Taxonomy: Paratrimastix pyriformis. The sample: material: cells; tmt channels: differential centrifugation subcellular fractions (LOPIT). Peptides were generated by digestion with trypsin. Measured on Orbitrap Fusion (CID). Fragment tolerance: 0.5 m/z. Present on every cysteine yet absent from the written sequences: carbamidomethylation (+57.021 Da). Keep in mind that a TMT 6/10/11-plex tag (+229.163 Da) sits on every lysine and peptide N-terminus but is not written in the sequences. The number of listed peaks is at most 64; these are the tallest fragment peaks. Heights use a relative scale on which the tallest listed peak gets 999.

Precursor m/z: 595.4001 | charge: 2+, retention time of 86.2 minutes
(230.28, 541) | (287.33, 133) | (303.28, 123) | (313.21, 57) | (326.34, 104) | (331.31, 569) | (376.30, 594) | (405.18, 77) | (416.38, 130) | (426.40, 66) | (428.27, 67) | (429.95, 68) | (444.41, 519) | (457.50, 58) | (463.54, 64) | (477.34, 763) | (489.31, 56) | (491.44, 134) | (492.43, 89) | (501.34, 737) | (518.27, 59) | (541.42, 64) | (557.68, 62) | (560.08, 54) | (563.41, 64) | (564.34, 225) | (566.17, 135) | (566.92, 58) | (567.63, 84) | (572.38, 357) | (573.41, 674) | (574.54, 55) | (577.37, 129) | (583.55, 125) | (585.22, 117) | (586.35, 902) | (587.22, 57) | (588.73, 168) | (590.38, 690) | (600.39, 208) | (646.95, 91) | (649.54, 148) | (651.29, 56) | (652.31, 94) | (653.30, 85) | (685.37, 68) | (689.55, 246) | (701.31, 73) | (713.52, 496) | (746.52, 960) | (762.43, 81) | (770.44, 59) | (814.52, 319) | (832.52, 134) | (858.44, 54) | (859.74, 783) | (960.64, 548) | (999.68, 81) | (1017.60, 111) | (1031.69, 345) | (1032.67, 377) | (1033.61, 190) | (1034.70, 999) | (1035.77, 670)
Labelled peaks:
y1: 376.30
y2: 477.34
y3: 590.38
y4: 689.55
y5: 746.52
y6: 859.74
b1: 331.31
b2: 444.41
b3: 501.34
b4: 600.39
b5: 713.52
b6: 814.52
y3-NH3: 573.41
b2-H2O: 426.40
a1: 303.28
a2: 416.38
prec-H2O²⁺: 586.35
y3-NH3 iso1: 574.54
Best match: TLGVITK
Assignment confidence: moderate, 80%
Could also be: TLGVLTK (very low, 15%)
I/L variants: identical fragment masses.